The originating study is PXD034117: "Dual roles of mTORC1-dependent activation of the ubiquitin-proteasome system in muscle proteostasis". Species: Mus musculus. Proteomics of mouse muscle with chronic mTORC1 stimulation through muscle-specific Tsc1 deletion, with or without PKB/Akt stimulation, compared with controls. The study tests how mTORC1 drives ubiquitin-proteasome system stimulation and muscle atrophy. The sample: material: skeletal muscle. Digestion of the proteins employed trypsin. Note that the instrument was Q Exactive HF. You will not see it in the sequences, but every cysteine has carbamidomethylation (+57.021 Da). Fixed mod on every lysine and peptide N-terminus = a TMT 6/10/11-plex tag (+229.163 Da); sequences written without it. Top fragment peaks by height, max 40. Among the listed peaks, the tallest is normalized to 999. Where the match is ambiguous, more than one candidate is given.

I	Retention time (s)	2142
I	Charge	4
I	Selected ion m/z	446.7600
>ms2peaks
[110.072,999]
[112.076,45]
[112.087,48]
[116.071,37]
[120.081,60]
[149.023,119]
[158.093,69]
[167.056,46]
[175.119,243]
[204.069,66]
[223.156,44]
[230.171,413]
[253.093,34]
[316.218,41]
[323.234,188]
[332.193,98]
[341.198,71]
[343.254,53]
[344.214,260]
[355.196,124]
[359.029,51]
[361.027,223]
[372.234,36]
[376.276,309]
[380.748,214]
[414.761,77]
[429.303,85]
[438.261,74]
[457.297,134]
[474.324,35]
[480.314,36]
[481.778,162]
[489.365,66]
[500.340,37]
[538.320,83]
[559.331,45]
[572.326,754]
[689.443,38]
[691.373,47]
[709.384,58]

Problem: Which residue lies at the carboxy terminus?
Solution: Arginine, R.

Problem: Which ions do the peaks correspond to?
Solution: 110.072 -> H immonium | 572.326 -> b3+ | 230.171 -> cleaved tag | 344.214 -> b1+ | 175.119 -> y1+ | 380.748 -> y4++ | 323.234 -> y3++ | 481.778 -> y6++ | 457.297 -> b2+ | 355.196 -> b4++ | 429.303 -> a2+ | 538.320 -> y7++ | 438.261 -> y5++ | 158.093 -> y1-NH3+ | 709.384 -> b4+ | 112.087 -> R-NH3 immonium | 691.373 -> b4-H2O+ | 316.218 -> a1+ | 372.234 -> y4-NH3++ | 253.093 -> int DH

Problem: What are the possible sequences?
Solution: NIDHLSDDKLR
Reliability: very high, 99%
Other contenders: none